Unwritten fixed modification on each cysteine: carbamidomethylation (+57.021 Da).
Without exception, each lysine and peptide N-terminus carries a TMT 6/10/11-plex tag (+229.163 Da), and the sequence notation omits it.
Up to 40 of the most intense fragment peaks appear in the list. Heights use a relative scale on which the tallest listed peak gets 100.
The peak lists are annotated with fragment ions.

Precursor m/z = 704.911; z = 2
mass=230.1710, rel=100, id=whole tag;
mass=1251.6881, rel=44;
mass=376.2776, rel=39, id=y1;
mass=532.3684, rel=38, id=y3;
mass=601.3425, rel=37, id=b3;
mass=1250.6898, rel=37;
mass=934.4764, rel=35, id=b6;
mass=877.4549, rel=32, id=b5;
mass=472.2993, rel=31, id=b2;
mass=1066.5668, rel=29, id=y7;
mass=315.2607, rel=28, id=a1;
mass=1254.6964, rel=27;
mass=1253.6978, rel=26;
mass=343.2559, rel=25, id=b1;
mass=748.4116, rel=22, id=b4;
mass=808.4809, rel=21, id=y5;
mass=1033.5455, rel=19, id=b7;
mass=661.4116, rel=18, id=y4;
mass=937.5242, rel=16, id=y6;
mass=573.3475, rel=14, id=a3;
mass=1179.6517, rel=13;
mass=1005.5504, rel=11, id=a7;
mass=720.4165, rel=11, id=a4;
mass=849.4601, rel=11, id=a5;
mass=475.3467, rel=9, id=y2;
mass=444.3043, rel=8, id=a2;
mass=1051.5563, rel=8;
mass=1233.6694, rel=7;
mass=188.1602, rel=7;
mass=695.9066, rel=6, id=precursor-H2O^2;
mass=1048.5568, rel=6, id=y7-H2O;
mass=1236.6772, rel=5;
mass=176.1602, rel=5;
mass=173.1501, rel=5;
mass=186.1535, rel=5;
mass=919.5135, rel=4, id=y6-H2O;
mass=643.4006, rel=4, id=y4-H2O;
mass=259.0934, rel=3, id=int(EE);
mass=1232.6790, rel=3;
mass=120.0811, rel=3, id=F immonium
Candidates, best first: {"IEEFEGVK": "firm, 99%"}
PTMs: only the fixed ones
Bond coverage: 7 of 7
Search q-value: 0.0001
Order not shown by the fragments: none

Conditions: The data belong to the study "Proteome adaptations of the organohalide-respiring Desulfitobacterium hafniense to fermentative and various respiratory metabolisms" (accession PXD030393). Sample source (organism): Desulfitobacterium hafniense DCB-2. Experimental condition: strain: DCB-2; material: cells; extract: OFF-Gel peptide fraction; fraction: 01. Proteins were proteolysed with trypsin. Fragmentation by HCD; spectra measured on Orbitrap Fusion Lumos.